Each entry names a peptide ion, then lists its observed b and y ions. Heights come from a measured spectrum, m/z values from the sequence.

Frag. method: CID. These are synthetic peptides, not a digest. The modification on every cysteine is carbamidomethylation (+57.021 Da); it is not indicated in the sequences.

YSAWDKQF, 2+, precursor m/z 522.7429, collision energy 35
794.3832   100.0 y6
879.3995   66.0 b7
723.3461   58.0 y5
251.1026   39.0 b2
537.2667   37.0 y4
751.3409   23.0 b6
166.0863   22.0 y1
422.2398   21.0 y3
440.2034   21.0 b7++
508.2191   17.0 b4
881.4152   16.0 y7
623.2460   14.0 b5
397.6952   10.0 y6++
294.1448   7.0 y2
322.1397   6.0 b3
441.2112   5.0 y7++
376.1741   2.0 b6++
362.1767   1.0 y5++

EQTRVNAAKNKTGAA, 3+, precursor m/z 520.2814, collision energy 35
561.2991   100.0 y6
651.3679   75.0 y13++
689.3940   70.0 y7
870.4428   40.0 b8
671.3653   30.0 b12++
473.2592   25.0 y10++
600.8440   25.0 y12++
345.2007   20.0 y7++
380.7192   20.0 y8++
760.4312   20.0 y8
416.2378   15.0 y9++
447.2562   15.0 y5
620.8415   15.0 b11++
799.4057   15.0 b7
499.7725   10.0 b9++
556.7940   10.0 b10++
699.8760   10.0 b13++
735.3946   10.0 b14++
400.2065   5.0 b7++
435.7250   5.0 b8++
715.3972   5.0 y14++
728.3686   5.0 b6
831.4683   5.0 y9

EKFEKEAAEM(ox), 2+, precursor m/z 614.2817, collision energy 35
566.2126   100.0 y5
970.4186   60.4 y8
549.7604   27.1 y9++
1062.5103   27.1 b9
823.3502   25.0 y7
694.3076   18.8 y6
534.2559   16.7 b4
485.7130   14.6 y8++
933.4677   14.6 b8
295.0958   12.5 y2
258.1448   10.4 b2
366.1329   10.4 y3
662.3508   10.4 b5
405.2133   8.3 b3
437.1701   8.3 y4
791.3934   8.3 b6
862.4305   8.3 b7
531.7587   2.1 b9++

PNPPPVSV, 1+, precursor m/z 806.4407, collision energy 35
595.3450   100.0 y6
498.2922   4.0 y5
602.3297   2.0 b6
689.3617   2.0 b7
401.2395   1.0 y4